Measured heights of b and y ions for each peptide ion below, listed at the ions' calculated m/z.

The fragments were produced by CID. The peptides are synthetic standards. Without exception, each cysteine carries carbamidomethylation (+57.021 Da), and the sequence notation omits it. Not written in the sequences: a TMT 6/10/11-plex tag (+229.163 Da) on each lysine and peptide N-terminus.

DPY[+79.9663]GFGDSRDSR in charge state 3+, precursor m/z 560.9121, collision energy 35
m/z=262.151, I=380 y2
m/z=310.659, I=200 y5++
m/z=345.197, I=190 b1
m/z=377.178, I=10 y3
m/z=396.683, I=20 y7++
m/z=620.311, I=40 y5
m/z=652.779, I=10 b9++
m/z=668.770, I=160 y11++
m/z=710.293, I=1000 b10++
m/z=742.301, I=20 b4
m/z=889.369, I=20 b5
m/z=1061.418, I=70 b7

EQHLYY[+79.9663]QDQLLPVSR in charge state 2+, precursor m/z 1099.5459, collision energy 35
m/z=359.213, I=90 b1
m/z=458.272, I=570 y4
m/z=487.271, I=180 b2
m/z=571.356, I=230 y5
m/z=624.330, I=250 b3
m/z=684.440, I=100 y6
m/z=693.800, I=10 b8++
m/z=737.414, I=290 b4
m/z=757.829, I=90 b9++
m/z=787.884, I=10 y12++
m/z=812.499, I=1000 y7
m/z=814.371, I=80 b10++
m/z=856.414, I=30 y13++
m/z=870.913, I=30 b11++
m/z=900.478, I=230 b5
m/z=920.443, I=30 y14++
m/z=927.526, I=100 y8
m/z=1012.490, I=60 b14++
m/z=1055.584, I=250 y9
m/z=1143.507, I=100 b6
m/z=1271.566, I=40 b7
m/z=1298.614, I=150 y10
m/z=1386.593, I=740 b8
m/z=1461.677, I=210 y11
m/z=1514.651, I=70 b9
m/z=1574.761, I=180 y12
m/z=1627.735, I=180 b10
m/z=1711.820, I=160 y13
m/z=1740.820, I=460 b11
m/z=1837.872, I=10 b12
m/z=1839.879, I=10 y14
m/z=1936.941, I=70 b13

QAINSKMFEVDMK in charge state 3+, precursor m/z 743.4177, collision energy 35
m/z=358.229, I=133 b1
m/z=376.276, I=244 y1
m/z=429.266, I=122 b2
m/z=507.316, I=567 y2
m/z=542.350, I=133 b3
m/z=550.845, I=200 b6++
m/z=564.785, I=11 y7++
m/z=616.365, I=244 b7++
m/z=622.343, I=278 y3
m/z=656.393, I=100 b4
m/z=689.899, I=167 b8++
m/z=721.412, I=700 y4
m/z=754.421, I=289 b9++
m/z=786.930, I=56 y9++
m/z=803.955, I=189 b10++
m/z=843.952, I=156 y10++
m/z=850.454, I=78 y5
m/z=861.468, I=1000 b11++
m/z=900.494, I=122 y11++
m/z=926.989, I=144 b12++
m/z=936.012, I=344 y12++
m/z=997.523, I=133 y6
m/z=1128.563, I=89 y7
m/z=1231.723, I=22 b7

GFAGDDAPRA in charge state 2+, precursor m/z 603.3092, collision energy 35
m/z=246.156, I=10 y2
m/z=287.192, I=10 b1
m/z=343.209, I=120 y3
m/z=414.246, I=990 y4
m/z=434.260, I=30 b2
m/z=505.297, I=40 b3
m/z=529.273, I=410 y5
m/z=558.785, I=160 b9++
m/z=562.319, I=30 b4
m/z=677.346, I=530 b5
m/z=701.321, I=20 y7
m/z=772.358, I=30 y8
m/z=792.373, I=1000 b6
m/z=863.410, I=130 b7
m/z=919.427, I=20 y9

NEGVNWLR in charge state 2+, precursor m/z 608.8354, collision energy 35
m/z=175.119, I=110 y1
m/z=288.203, I=40 y2
m/z=344.213, I=220 b1
m/z=473.256, I=600 b2
m/z=474.282, I=180 y3
m/z=530.277, I=230 b3
m/z=588.325, I=150 y4
m/z=629.346, I=360 b4
m/z=687.394, I=50 y5
m/z=743.389, I=840 b5
m/z=744.415, I=1000 y6
m/z=873.458, I=260 y7
m/z=929.468, I=630 b6
m/z=1042.552, I=530 b7

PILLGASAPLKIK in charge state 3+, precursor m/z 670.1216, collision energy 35
m/z=376.276, I=210 y1
m/z=423.812, I=80 y3++
m/z=440.307, I=190 b2
m/z=480.355, I=10 y4++
m/z=489.360, I=180 y2
m/z=528.881, I=1000 y5++
m/z=553.391, I=520 b3
m/z=564.399, I=190 y6++
m/z=607.915, I=220 y7++
m/z=643.434, I=130 y8++
m/z=723.497, I=120 b5
m/z=728.487, I=480 y10++
m/z=760.502, I=200 b11++
m/z=785.029, I=370 y11++
m/z=794.534, I=110 b6
m/z=817.044, I=110 b12++
m/z=841.571, I=80 y12++
m/z=846.618, I=100 y3
m/z=881.566, I=150 b7
m/z=952.603, I=90 b8
m/z=959.702, I=40 y4
m/z=1056.755, I=240 y5
m/z=1127.792, I=30 y6
m/z=1162.740, I=10 b10
m/z=1214.824, I=30 y7
m/z=1285.861, I=10 y8
m/z=1342.882, I=40 y9

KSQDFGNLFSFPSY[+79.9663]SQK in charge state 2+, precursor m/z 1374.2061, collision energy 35
m/z=504.334, I=40 y2
m/z=587.428, I=160 b1
m/z=591.366, I=100 y3
m/z=674.460, I=70 b2
m/z=748.419, I=10 b9++
m/z=756.870, I=20 y10++
m/z=791.935, I=30 b10++
m/z=802.519, I=90 b3
m/z=834.396, I=50 y4
m/z=842.403, I=20 y12++
m/z=913.996, I=20 b12++
m/z=915.937, I=50 y13++
m/z=917.546, I=1000 b4
m/z=921.428, I=130 y5
m/z=957.512, I=40 b13++
m/z=973.450, I=30 y14++
m/z=1018.481, I=810 y6
m/z=1037.480, I=60 y15++
m/z=1064.614, I=170 b5
m/z=1079.027, I=90 b14++
m/z=1080.996, I=100 y16++
m/z=1121.635, I=130 b6
m/z=1122.543, I=70 b15++
m/z=1165.549, I=260 y7
m/z=1186.572, I=80 b16++
m/z=1235.678, I=250 b7
m/z=1252.581, I=350 y8
m/z=1348.763, I=260 b8
m/z=1399.650, I=140 y9
m/z=1495.831, I=390 b9
m/z=1512.734, I=140 y10
m/z=1582.863, I=220 b10
m/z=1626.777, I=50 y11
m/z=1683.798, I=100 y12
m/z=1729.931, I=430 b11
m/z=1826.984, I=20 b12
m/z=1830.867, I=430 y13
m/z=1914.016, I=40 b13
m/z=1945.893, I=30 y14

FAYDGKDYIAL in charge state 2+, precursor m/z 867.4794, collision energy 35
m/z=377.239, I=77 b1
m/z=448.276, I=64 b2
m/z=570.826, I=38 b6++
m/z=611.339, I=51 b3
m/z=628.340, I=1000 b7++
m/z=643.845, I=141 y9++
m/z=709.871, I=474 b8++
m/z=726.366, I=564 b4
m/z=766.414, I=897 b9++
m/z=783.387, I=26 b5
m/z=801.932, I=846 b10++
m/z=1008.593, I=423 y7
m/z=1123.620, I=51 y8
m/z=1255.672, I=13 b7
m/z=1286.683, I=51 y9
m/z=1357.720, I=64 y10

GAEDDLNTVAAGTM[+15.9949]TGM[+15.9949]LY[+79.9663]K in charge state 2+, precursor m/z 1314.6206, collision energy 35
m/z=376.276, I=30 y1
m/z=487.271, I=110 b3
m/z=602.298, I=580 b4
m/z=619.305, I=130 y2
m/z=707.321, I=20 y10++
m/z=717.325, I=850 b5
m/z=732.389, I=120 y3
m/z=742.840, I=40 y11++
m/z=792.374, I=30 y12++
m/z=830.409, I=240 b6
m/z=842.898, I=10 y13++
m/z=879.425, I=40 y4
m/z=899.920, I=40 y14++
m/z=936.446, I=160 y5
m/z=944.452, I=310 b7
m/z=956.462, I=130 y15++
m/z=1013.975, I=50 y16++
m/z=1037.494, I=210 y6
m/z=1045.500, I=310 b8
m/z=1071.489, I=60 y17++
m/z=1136.010, I=30 y18++
m/z=1144.568, I=800 b9
m/z=1171.528, I=30 y19++
m/z=1184.529, I=140 y7
m/z=1215.605, I=1000 b10
m/z=1285.577, I=280 y8
m/z=1286.643, I=780 b11
m/z=1342.599, I=350 y9
m/z=1343.664, I=220 b12
m/z=1413.636, I=340 y10
m/z=1444.712, I=110 b13
m/z=1484.673, I=630 y11
m/z=1583.741, I=140 y12
m/z=1591.747, I=80 b14
m/z=1684.789, I=100 y13
m/z=1692.795, I=70 b15
m/z=1749.816, I=30 b16
m/z=1798.832, I=50 y14
m/z=1896.852, I=40 b17
m/z=1911.916, I=240 y15

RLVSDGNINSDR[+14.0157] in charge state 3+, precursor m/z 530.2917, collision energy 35
m/z=189.135, I=80 y1
m/z=193.639, I=10 b1++
m/z=299.716, I=10 b3++
m/z=343.232, I=30 b4++
m/z=386.271, I=10 b1
m/z=391.194, I=30 y3
m/z=400.745, I=1000 b5++
m/z=429.256, I=30 b6++
m/z=486.277, I=130 b7++
m/z=499.355, I=20 b2
m/z=505.237, I=120 y4
m/z=542.819, I=30 b8++
m/z=598.424, I=10 b3
m/z=599.841, I=50 b9++
m/z=618.321, I=40 y5
m/z=643.357, I=30 b10++
m/z=700.870, I=530 b11++
m/z=732.363, I=20 y6
m/z=789.385, I=270 y7
m/z=800.483, I=30 b5
m/z=971.547, I=20 b7

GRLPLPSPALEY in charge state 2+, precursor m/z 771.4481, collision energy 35
m/z=432.287, I=10 b6++
m/z=443.293, I=40 b2
m/z=475.803, I=30 b7++
m/z=524.329, I=20 b8++
m/z=556.377, I=40 b3
m/z=559.848, I=260 b9++
m/z=592.298, I=110 y5
m/z=616.390, I=360 b10++
m/z=679.330, I=10 y6
m/z=680.911, I=1000 b11++
m/z=766.514, I=20 b5
m/z=776.383, I=10 y7
m/z=950.598, I=130 b7
m/z=986.519, I=30 y9
m/z=1099.603, I=20 y10
m/z=1118.688, I=60 b9
m/z=1231.772, I=40 b10

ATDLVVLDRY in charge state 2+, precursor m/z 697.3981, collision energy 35
m/z=301.207, I=90 b1
m/z=338.182, I=510 y2
m/z=402.255, I=60 b2
m/z=453.209, I=40 y3
m/z=517.282, I=920 b3
m/z=566.293, I=80 y4
m/z=606.861, I=840 b9++
m/z=630.366, I=170 b4
m/z=665.362, I=1000 y5
m/z=729.434, I=380 b5
m/z=764.430, I=70 y6
m/z=828.503, I=430 b6
m/z=877.514, I=900 y7
m/z=941.587, I=170 b7
m/z=992.541, I=80 y8
m/z=1056.614, I=640 b8
m/z=1093.589, I=180 y9

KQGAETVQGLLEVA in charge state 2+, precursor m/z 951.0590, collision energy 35
m/z=586.856, I=40 b7++
m/z=587.428, I=30 b1
m/z=650.885, I=90 b8++
m/z=679.396, I=210 b9++
m/z=715.487, I=10 b2
m/z=735.938, I=430 b10++
m/z=792.480, I=250 b11++
m/z=843.545, I=60 b4
m/z=857.001, I=1000 b12++
m/z=906.535, I=460 b13++
m/z=972.588, I=20 b5
m/z=1073.635, I=20 b6
m/z=1172.704, I=60 b7
m/z=1300.763, I=40 b8
m/z=1470.868, I=20 b10